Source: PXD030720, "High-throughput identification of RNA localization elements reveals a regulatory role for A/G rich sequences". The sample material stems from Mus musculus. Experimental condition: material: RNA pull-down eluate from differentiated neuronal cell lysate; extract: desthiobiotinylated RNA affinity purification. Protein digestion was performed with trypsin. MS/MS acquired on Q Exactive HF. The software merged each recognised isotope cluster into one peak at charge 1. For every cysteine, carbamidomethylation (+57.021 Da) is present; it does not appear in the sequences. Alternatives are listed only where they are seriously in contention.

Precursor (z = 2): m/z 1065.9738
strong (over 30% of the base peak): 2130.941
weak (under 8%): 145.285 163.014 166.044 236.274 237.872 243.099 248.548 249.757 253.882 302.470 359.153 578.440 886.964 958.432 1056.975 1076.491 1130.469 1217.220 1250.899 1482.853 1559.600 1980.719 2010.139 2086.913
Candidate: SESHGESSSELGEQDLSPQK (60%)
Precursor neutral mass: 2129.933 Da
Peak annotations:
ion	m/z
p-H2O 2+	1056.975
b11	1130.469
b15	1559.600
p	2130.941